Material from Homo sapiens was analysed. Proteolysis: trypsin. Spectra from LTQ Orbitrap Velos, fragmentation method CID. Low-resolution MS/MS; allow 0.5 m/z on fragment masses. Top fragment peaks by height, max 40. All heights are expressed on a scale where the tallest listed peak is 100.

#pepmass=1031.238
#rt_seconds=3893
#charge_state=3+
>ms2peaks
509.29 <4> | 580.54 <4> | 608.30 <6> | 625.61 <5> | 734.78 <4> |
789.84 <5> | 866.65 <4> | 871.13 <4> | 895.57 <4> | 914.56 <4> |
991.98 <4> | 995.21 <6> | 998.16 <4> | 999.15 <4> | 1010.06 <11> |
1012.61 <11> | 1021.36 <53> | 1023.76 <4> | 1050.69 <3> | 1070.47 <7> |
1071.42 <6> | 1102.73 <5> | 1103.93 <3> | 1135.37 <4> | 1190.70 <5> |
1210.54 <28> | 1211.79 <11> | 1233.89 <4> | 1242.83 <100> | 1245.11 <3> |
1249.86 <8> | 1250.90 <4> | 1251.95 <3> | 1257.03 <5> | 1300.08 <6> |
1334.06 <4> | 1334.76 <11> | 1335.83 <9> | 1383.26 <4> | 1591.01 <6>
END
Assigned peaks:
mz,ion
1591.01,y15
1021.36,y19++
1242.83,y23++
866.65,y24+++ +L
1334.76,y25++ +A
608.30,b6
1050.69,b10
1012.61,y19-H2O++
1102.73,b21-H2O++
Top candidate: VPVQALPM[Oxidation]VVPPQEPDKPPAN[Deamidated]VATTLPIR
Conf.: very low
Not ruled out: VPVQALPM[Oxidation]VVPPQEPDKPPANVATTLPIR picked at isotope +1 - very low